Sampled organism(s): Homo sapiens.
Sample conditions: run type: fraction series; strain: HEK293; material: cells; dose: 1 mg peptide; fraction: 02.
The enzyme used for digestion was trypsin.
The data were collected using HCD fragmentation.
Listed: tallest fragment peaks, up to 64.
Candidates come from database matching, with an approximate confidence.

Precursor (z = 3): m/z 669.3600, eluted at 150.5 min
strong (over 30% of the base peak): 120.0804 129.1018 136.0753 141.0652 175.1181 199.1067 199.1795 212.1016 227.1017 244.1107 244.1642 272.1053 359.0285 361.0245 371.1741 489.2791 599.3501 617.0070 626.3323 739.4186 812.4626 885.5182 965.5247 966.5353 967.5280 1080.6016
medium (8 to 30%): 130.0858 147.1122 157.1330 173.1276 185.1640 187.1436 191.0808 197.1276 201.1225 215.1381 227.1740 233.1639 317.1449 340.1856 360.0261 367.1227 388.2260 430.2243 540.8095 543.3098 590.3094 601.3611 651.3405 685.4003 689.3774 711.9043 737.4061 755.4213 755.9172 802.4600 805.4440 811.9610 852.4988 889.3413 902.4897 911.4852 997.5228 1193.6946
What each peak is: y1 175.12; y4 388.23; y5 489.28; y6 626.33; y7 739.42; y8 852.50; y9 967.53; y10 1080.60; y10^2 540.81; y11 1193.69; y13^2 711.90; y14^2 755.42; y15^2 811.96; y17^3 617.01; b3-NH3 367.12; STQ internal 317.14; PEL internal 340.19; LSTQ internal 430.22; y14^2 iso1 755.92; y15^2 iso1 812.46
Potential peptides:
* [+43.0058]-NPELSTQLIDIIHTAAAR (near certain)
Modifications: carbamylation on the N-terminus | Calculated mass: 2005.0593 Da | Mass error: -0.5 ppm | Backbone bonds with an ion: 13 of 17 | Source protein: Testis-expressed protein 10 (TEX10, Q9NXF1) | Location: 566-583 | Organism: Homo sapiens | Observed mass: 2005.058 Da | Residues whose order the peaks leave open: P2-E3, T6-Q7